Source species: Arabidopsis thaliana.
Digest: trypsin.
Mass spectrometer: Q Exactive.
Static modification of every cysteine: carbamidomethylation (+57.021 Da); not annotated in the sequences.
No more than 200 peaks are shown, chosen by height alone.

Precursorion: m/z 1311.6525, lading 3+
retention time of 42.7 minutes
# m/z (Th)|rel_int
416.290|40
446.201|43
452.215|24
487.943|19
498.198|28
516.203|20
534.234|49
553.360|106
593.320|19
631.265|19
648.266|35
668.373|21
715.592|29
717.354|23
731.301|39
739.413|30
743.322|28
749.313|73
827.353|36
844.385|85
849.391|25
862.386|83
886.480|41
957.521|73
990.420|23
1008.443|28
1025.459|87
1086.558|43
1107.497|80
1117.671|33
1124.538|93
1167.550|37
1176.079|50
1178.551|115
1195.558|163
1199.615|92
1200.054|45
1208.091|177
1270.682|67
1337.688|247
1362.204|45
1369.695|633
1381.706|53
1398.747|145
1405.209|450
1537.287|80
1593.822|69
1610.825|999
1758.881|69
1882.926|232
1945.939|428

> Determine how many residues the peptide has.
Its length is 37 residues.

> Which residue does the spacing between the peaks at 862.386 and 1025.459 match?
gap=163.073; residue=tyrosine (Y); residue mass=163.063

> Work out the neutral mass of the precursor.
3931.936 Da, the result of (m/z minus 1.00728) times 3.

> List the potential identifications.
#1 NPAYSDTLYVAPLIGPDTVSTM[Oxidation]PDQALEAFADHGIVK (prob. 99%)

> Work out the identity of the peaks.
416.290 y4; 446.201 b4; 516.203 b5-NH3; 648.266 b6; 668.373 y6; 731.301 b7-H2O; 739.413 y7; 749.313 b7; 844.385 b8-H2O; 862.386 b8; 886.480 y8; 957.521 y9; 1008.443 b9-NH3; 1025.459 b9; 1086.558 y10; 1107.497 b10-NH3; 1124.538 b10; 1176.079 y23-CH4SO++; 1178.551 b11-NH3; 1195.558 b11; 1208.091 y23++; 1270.682 y12; 1337.688 y26-CH4SO++; 1369.695 y26++; 1381.706 y13-NH3; 1398.747 y13; 1405.209 y27++; 1610.825 y15; 1945.939 y18

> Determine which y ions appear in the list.
y4, y6, y7, y8, y9, y10, y12, y13, y15, y18, y23, y26 and y27.